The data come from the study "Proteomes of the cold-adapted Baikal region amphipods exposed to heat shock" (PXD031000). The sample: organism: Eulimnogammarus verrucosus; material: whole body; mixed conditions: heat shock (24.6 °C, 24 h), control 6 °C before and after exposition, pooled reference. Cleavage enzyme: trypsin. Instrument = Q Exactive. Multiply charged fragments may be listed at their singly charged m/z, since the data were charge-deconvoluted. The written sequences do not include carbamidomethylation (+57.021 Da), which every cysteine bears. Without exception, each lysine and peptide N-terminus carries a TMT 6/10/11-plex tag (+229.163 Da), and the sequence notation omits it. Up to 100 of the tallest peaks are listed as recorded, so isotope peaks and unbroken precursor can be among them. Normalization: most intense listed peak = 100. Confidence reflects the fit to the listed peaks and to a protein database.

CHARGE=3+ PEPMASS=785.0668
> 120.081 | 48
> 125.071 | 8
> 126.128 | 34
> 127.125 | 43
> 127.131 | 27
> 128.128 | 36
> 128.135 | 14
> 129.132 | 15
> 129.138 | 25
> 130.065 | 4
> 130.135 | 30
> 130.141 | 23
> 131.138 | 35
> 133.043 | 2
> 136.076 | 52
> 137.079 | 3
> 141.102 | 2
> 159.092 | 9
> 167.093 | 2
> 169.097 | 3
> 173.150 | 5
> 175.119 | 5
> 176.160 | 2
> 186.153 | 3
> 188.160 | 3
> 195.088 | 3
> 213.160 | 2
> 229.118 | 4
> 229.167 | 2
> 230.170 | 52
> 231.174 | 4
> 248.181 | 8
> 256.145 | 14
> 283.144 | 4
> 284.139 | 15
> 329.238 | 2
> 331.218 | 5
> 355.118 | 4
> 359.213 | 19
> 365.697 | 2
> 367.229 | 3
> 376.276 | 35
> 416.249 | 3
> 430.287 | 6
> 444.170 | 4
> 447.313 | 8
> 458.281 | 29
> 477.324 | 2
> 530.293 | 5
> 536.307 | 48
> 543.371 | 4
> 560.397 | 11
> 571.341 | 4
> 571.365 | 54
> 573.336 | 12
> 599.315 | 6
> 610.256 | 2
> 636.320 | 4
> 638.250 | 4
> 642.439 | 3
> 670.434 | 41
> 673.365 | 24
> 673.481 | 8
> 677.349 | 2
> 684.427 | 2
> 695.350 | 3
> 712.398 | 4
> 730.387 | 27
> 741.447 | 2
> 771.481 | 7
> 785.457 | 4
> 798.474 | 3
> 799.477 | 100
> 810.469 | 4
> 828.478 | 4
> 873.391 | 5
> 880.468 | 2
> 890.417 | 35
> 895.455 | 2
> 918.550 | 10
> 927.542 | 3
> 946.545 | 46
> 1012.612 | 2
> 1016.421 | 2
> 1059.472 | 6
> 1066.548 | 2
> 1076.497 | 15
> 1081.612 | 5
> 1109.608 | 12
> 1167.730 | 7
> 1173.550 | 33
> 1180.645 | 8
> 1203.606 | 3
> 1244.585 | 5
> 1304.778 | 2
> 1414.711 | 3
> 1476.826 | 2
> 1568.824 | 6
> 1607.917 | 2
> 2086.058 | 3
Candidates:
#1 EVLVEFYAPWCGHCK (almost certain, 99%)
Modified residues: only the fixed ones
Molecular formula: C103[13C]8H163N23[15N]2O27S2
Calculated monoisotopic mass: 2352.1801 Da
Residues the ladder does not order: none
Ions assigned: 120.081 [Imm-F] | 126.128 [tag reporter] | 127.125 [tag reporter] | 127.131 [tag reporter] | 128.128 [tag reporter] | 128.135 [tag reporter] | 129.132 [tag reporter] | 129.138 [tag reporter] | 130.135 [tag reporter] | 130.141 [tag reporter] | 131.138 [tag reporter] | 133.043 [Imm-C(cam)] | 136.076 [Imm-Y] | 137.079 [Imm-Y iso1] | 141.102 [internal AP-CO] | 159.092 [Imm-W] | 167.093 [internal GH-CO] | 169.097 [internal AP] | 195.088 [internal GH] | 213.160 [internal VL] | 229.118 [internal VE] | 230.170 [intact tag] | 231.174 [intact tag iso1] | 256.145 [internal PW-CO] | 284.139 [internal PW] | 331.218 [a1] | 355.118 [internal CGH] | 359.213 [b1] | 365.697 [y4++] | 376.276 [y1] | 430.287 [a2] | 444.170 [internal PWC] | 458.281 [b2] | 536.307 [y2] | 543.371 [a3] | 571.365 [b3] | 638.250 [internal PWCGH] | 642.439 [a4] | 670.434 [b4] | 673.365 [y3] | 730.387 [y4] | 771.481 [a5] | 799.477 [b5] | 873.391 [y5-NH3] | 890.417 [y5] | 918.550 [a6] | 946.545 [b6] | 1059.472 [y6-NH3] | 1076.497 [y6] | 1081.612 [a7] | 1109.608 [b7] | 1173.550 [y7] | 1180.645 [b8] | 1244.585 [y8]